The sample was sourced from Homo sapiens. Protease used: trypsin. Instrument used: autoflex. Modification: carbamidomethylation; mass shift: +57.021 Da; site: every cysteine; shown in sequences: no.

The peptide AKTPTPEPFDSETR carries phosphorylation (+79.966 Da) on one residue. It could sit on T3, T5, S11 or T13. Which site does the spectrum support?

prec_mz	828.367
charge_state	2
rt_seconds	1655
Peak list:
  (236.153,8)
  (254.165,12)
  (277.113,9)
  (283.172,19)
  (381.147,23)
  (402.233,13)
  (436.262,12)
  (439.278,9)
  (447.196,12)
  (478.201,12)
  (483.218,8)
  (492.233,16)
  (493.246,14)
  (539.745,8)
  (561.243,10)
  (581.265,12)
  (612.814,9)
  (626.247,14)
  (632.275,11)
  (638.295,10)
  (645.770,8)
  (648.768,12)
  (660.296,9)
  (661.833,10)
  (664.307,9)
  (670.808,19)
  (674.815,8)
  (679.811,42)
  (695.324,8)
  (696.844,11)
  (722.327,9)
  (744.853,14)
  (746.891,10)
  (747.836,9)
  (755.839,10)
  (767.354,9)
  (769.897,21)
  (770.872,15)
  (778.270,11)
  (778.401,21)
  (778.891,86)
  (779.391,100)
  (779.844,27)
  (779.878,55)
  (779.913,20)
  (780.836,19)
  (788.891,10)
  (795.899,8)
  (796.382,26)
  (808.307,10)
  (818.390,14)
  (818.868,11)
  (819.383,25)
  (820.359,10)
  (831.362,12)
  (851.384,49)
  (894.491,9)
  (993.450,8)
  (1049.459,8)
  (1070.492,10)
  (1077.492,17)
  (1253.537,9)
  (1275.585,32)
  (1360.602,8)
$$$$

The site turns out to be T3: AKT(+79.97)PTPEPFDSETR. ion(s): b3 at 381.147, b4 at 478.201 and y11 at 1275.585 | fits: T3 | does not fit: T5. Putting the modification on T3 matches b3 at 381.147, y7 at 851.384 and y11 at 1275.585; putting it on S11 does not. Putting the modification on T3 matches b3 at 381.147, y7 at 851.384 and y11 at 1275.585; putting it on T13 does not.

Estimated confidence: 0.99
Ions assigned: 779.39 [precursor-H3PO4 2+], 851.38 [y7], 679.81 [y12-H3PO4 2+], 1275.59 [y11], 381.15 [b3], 283.17 [b3-H3PO4], 1077.49 [y9], 492.23 [y4], 478.20 [b4], 581.27 [y10-NH3 2+], 638.30 [y11 2+], 561.24 [b5-H2O], 1049.46 [b9]